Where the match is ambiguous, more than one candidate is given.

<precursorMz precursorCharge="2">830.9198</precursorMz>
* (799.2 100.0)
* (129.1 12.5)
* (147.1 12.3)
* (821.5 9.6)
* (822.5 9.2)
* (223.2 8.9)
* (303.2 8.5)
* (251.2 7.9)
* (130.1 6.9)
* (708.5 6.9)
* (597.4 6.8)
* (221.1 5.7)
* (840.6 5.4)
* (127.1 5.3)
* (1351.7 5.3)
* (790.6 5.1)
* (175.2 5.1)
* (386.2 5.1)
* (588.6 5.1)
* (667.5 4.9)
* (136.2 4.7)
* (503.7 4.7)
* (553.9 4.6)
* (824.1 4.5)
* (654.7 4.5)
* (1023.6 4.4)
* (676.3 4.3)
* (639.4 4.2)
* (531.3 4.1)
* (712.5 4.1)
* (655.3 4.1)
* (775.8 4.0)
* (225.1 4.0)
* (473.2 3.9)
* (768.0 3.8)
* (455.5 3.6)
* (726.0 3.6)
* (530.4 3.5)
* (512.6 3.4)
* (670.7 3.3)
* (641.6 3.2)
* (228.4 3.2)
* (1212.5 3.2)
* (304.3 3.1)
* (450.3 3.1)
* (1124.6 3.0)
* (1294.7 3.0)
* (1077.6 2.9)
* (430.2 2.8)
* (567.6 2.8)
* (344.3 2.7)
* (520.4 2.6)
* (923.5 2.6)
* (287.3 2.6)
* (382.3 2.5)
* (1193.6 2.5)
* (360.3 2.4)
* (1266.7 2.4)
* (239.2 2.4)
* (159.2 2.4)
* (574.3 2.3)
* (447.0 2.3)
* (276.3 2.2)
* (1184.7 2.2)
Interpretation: HIIRGEDTTTSM(+15.99)GVK
Reliability: 99%
Close rivals: nothing close
Modified residues: oxidation on M12
Calculated mass: 1659.8250 Da
Intensity explained: 20%
Bond coverage: 8 of 14
Order taken from the database: H1-I2, I3-R4, G5-D7, G13-V14
Assignments:
  129.1 y1-H2O
  147.1 y1
  223.2 a2
  251.2 b2
  303.2 y3
  450.3 y4
  520.4 b4
  821.5 b7
  1023.6 b9
  1124.6 b10
  1193.6 b11-H2O

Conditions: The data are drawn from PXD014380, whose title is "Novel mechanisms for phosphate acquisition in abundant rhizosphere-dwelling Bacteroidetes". The sample under study is from Flavobacterium sp. 316. Sample details: strain: DSM2064 (UW101); treatment: phosphate replete; dose: 1.4 mM KH2PO4; medium: Minimal A medium with glucose. The protease here was trypsin. Spectrometer: Orbitrap Fusion ETD. The fragment scans are low resolution (about ±0.5 m/z).